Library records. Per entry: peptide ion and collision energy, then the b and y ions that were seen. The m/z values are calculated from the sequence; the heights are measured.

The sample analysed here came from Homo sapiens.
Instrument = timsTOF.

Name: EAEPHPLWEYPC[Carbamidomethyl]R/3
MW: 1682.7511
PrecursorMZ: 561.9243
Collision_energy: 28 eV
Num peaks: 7
432.202 100 y3+
595.266 37 y4+
677.822 14 y10++
724.308 22 y5+
910.388 45 y6+
1089.500 8 b9+
1120.524 12 y8+

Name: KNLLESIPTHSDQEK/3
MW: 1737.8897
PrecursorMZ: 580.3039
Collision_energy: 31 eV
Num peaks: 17
356.229 15 b3+
372.170 74 y6++
469.313 22 b4+
471.220 65 y8++
567.319 50 b10++
606.273 27 y5+
610.835 8 b11++
635.799 59 y11++
685.388 100 b6+
692.341 81 y12++
743.332 44 y6+
798.472 50 b7+
805.905 49 y14++
844.380 59 y7+
941.432 68 y8+
1141.548 38 y10+
1270.591 38 y11+

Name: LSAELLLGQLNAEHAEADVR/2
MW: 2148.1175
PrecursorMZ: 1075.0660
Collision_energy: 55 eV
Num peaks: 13
272.160 62 b3+
274.187 23 y2+
401.203 36 b4+
514.287 100 b5+
589.294 38 y5+
627.371 49 b6+
660.331 36 y6+
740.455 36 b7+
797.390 40 y7+
797.477 29 b8+
926.433 33 y8+
1111.513 26 y10+
1409.677 36 y13+

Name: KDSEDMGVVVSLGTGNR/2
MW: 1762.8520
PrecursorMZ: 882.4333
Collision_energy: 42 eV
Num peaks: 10
575.231 60 b5+
617.337 94 y6+
704.369 40 y7+
706.271 55 b6+
803.437 51 y8+
862.361 46 b8+
902.505 93 y9+
961.430 68 b9+
1058.595 56 y11+
1060.498 100 b10+

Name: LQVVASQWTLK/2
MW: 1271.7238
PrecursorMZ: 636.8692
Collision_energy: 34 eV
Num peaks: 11
242.150 100 b2+
341.218 76 b3+
361.245 43 y3+
440.287 45 b4+
547.324 89 y4+
598.356 20 b6+
675.382 20 y5+
762.414 42 y6+
833.452 42 y7+
932.520 41 y8+
1031.588 24 y9+

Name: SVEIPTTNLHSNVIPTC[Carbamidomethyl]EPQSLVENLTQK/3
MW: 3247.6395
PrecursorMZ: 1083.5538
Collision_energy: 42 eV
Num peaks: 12
316.150 86 b3+
429.234 61 b4+
732.389 100 y6+
753.402 66 b14++
831.457 62 y7+
872.433 69 y15++
944.541 49 y8+
1256.684 18 y11+
1323.658 49 b24++
1392.712 11 b13+
1410.714 49 y25++
1505.796 83 b14+

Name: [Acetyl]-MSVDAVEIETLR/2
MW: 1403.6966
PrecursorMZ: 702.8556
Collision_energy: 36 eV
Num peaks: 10
261.090 51 b2+
389.251 33 y3+
631.377 60 y5+
760.420 100 y6+
859.488 41 y7+
930.525 60 y8+
1045.552 76 y9+
1117.508 36 b10+
1144.621 53 y10+
1231.653 36 y11+

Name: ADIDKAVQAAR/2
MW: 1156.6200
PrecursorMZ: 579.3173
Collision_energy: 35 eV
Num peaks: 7
300.155 100 b3+
445.252 35 y4+
543.277 76 b5+
544.320 39 y5+
841.441 62 b8+
858.479 47 y8+
1086.590 60 y10+

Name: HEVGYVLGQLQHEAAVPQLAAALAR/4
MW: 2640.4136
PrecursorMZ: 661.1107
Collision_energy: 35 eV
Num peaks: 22
267.109 49 b2+
359.240 85 y3+
366.177 55 b3+
430.277 9 y4+
455.777 75 y9++
501.314 69 y5+
572.352 19 y6+
586.262 19 b5+
685.330 34 b6+
685.436 19 y7+
745.873 64 b13++
781.392 100 b14++
798.414 31 b7+
813.494 23 y8+
816.910 50 b15++
855.436 19 b8+
866.444 46 b16++
910.547 32 y9+
914.971 8 b17++
922.510 41 y18++
1096.579 24 b10+
1361.696 25 b12+

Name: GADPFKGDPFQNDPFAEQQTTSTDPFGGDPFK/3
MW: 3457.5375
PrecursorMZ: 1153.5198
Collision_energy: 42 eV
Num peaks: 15
391.234 63 y3+
788.357 79 b8+
813.376 59 y15++
852.886 65 b16++
864.425 21 y8+
877.897 48 y16++
979.452 28 y9+
981.437 52 b18++
1035.476 17 y19++
1146.514 67 b21++
1167.532 13 y11+
1214.040 100 y22++
1268.579 16 y12+
1298.067 50 b24++
1336.101 44 y24++

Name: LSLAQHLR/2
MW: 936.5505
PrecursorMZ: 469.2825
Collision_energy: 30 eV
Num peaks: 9
288.203 24 y2+
314.207 34 b3+
385.245 49 b4+
425.262 98 y3+
553.320 37 y4+
624.358 100 y5+
650.362 24 b6+
737.442 29 y6+
824.474 37 y7+

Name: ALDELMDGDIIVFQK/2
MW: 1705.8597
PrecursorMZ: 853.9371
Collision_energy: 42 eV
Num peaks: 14
275.171 46 y2+
300.155 36 b3+
422.240 46 y3+
429.198 55 b4+
521.308 17 y4+
542.282 19 b5+
747.476 29 y6+
788.349 40 b7+
862.503 28 y7+
919.525 100 y8+
1034.552 68 y9+
1073.482 59 b10+
1165.592 37 y10+
1278.676 7 y11+

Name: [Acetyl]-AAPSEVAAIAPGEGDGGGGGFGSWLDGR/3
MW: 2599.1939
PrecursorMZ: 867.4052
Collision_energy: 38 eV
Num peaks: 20
347.167 39 y3+
460.251 63 y4+
498.219 62 b5+
554.762 100 y11++
583.273 82 y12++
597.288 74 b6+
646.331 18 y5+
668.325 57 b7+
697.808 7 y15++
739.362 54 b8+
762.329 39 y16++
790.384 54 y7+
839.366 89 y18++
852.446 37 b9+
874.885 42 y19++
937.453 40 y8+
966.945 40 y21++
994.474 50 y9+
1002.464 31 y22++
1108.517 42 y11+